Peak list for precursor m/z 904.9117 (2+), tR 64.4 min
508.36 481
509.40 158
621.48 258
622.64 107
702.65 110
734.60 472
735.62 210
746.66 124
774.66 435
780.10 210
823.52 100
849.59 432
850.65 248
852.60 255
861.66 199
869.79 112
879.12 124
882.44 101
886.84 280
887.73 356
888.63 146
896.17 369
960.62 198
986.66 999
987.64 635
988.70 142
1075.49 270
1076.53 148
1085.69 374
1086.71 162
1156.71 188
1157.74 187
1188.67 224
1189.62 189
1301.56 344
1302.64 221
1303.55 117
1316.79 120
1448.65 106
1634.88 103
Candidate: SC(pam)GSSC(cam)AVHDLIFWR [90%]
Modified residues: propionamide on C2 and carbamidomethylation on C6; Share of listed intensity explained: 81%; Bond coverage: 13 of 14; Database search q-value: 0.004; Source protein: Isoform 3 of Reticulon-3 (Rtn3, Q9ES97-3)
Peak identities: 508.36 (y3), 509.40 (y3 iso1), 621.48 (y4), 622.64 (y4 iso1), 702.65 (y11(2+)), 734.60 (y5), 735.62 (y5 iso1), 774.66 (y13(2+)), 823.52 (b8), 849.59 (y6), 850.65 (y6 iso1), 852.60 (y14-H2O(2+)), 861.66 (y14(2+)), 896.17 (precursor-H2O(2+)), 960.62 (b9), 986.66 (y7), 987.64 (y7 iso1), 1075.49 (b10), 1076.53 (b10 iso1), 1085.69 (y8), 1086.71 (y8 iso1), 1156.71 (y9), 1188.67 (b11), 1189.62 (b11 iso1), 1301.56 (b12), 1302.64 (b12 iso1), 1316.79 (y10), 1448.65 (b13), 1634.88 (b14)

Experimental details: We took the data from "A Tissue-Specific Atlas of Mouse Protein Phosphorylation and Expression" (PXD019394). Source species: Mus musculus. The sample was digested using trypsin. Fragment spectra were generated by CID and measured on LTQ Orbitrap. Fragment tolerance: 0.5 m/z.